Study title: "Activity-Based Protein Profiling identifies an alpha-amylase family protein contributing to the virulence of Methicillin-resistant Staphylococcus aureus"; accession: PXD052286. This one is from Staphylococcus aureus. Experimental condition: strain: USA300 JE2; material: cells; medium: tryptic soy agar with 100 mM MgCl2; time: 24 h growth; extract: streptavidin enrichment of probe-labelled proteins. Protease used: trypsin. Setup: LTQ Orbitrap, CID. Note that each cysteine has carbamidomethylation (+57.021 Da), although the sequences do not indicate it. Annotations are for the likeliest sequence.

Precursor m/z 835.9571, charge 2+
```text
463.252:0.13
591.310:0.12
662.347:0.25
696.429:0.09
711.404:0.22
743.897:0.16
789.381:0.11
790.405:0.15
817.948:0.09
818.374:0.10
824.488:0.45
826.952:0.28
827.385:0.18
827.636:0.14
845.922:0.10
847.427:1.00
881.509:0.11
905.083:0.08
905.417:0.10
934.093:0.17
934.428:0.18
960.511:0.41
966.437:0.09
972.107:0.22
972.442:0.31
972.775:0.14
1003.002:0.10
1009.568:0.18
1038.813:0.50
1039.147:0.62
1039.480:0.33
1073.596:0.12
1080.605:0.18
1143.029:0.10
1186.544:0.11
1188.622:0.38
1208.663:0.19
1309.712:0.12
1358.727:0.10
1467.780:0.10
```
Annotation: 463.252 is y5; 591.310 is y6 +Q; 662.347 is y7 +A; 790.405 is y8 +Q; 847.427 is y9 +G; 960.511 is y10 +L; 1073.596 is y11 +I; 1188.622 is y12 +D; 1358.727 is y14 +GI; 743.897 is y15^2+ +Q; 711.404 is b7; 824.488 is b8 +L; 881.509 is b9 +G; 1009.568 is b10 +Q; 1080.605 is b11 +A; 1208.663 is b12 +Q; 1309.712 is b13 +T; 1467.780 is b15 +GT; 826.952 is precursor-H2O^2+
Candidates:
1. ALQGIDILGQAQTGTGK | firm
Molecular formula: C71H123N21O25 | Monoisotopic mass: 1669.8999 Da | Share of listed intensity explained: 55% | Cleavages seen: 12 of 16 | From protein: DEAD-box ATP-dependent RNA helicase CshA (cshA, Q99SH6) | Protein positions: 36-52 | Termini: one end was not made by the enzyme | Order taken from the database: A1-L2, G4-I5, G14-T15, G16-K17